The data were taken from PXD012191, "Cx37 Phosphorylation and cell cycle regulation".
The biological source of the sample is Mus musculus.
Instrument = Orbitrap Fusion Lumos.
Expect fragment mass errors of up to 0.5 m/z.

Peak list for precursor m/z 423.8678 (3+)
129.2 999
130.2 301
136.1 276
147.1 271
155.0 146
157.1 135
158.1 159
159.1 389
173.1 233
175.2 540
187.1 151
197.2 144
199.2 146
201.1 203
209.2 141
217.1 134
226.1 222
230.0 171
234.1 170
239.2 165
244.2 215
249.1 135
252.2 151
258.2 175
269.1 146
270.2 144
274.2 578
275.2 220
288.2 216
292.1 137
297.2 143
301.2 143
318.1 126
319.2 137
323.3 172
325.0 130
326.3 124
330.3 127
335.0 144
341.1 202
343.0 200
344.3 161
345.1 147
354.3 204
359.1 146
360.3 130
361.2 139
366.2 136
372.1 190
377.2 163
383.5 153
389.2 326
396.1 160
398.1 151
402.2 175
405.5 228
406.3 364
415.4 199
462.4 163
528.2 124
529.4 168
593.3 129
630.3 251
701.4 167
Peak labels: 175.2 y1 +R; 274.2 y2 +V; 389.2 y3 +D; 593.3 y5 +GM[Oxidation]; 297.2 y5++; 383.5 y7++ +AT; 377.2 b3 +NFD; 234.1 a2
Possible peptides:
1. NFDKATGM[Oxidation]DVR: secure
Error: -0.3 ppm | Bonds covered: 6 of 10 | From protein: Caspase-7 (Casp7, P97864) | Neutral mass: 1268.582 Da | Residues the ladder does not order: N1-D3, A5-T6, G7-M8